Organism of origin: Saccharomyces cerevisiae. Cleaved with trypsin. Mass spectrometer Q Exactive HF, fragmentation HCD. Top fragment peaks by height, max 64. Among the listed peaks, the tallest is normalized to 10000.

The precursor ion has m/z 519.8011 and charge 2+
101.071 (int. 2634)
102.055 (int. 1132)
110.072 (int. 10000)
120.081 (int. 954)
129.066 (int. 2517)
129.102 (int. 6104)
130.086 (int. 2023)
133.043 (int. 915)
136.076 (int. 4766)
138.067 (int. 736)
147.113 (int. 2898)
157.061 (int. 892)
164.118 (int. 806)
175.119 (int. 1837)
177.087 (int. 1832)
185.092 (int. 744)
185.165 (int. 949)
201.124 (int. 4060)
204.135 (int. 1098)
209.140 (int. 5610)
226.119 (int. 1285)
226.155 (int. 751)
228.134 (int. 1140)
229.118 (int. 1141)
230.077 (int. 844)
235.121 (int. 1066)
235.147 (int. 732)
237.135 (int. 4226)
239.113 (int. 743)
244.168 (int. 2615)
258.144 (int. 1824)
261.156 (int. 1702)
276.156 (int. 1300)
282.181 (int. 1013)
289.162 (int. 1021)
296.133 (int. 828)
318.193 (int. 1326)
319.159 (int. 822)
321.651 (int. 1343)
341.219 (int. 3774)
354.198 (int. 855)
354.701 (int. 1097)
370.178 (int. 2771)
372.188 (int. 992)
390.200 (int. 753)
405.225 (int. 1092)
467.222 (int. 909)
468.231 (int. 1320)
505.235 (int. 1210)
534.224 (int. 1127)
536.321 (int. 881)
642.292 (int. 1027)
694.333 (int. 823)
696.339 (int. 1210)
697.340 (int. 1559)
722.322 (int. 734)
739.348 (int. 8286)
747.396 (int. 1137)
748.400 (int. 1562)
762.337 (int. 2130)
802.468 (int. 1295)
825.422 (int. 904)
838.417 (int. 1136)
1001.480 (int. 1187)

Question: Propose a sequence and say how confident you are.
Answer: HVVSLIENK
Estimated confidence: firm, 99%

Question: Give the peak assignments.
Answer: 110.072 immonium H; 129.102 y1-H2O; 209.140 a2; 237.135 b2; 147.113 y1; 130.086 y1-NH3; 261.156 y2; 318.193 b3-H2O; 802.468 y7; 102.055 immonium E; 405.225 b4-H2O; 372.188 y3-H2O; 536.321 b5; 390.200 y3

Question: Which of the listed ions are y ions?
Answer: y1, y2, y3 and y7.

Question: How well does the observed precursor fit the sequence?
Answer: By calculation the m/z is 519.8007, which means an error of +0.7 ppm.

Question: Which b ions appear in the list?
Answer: b2 and b5.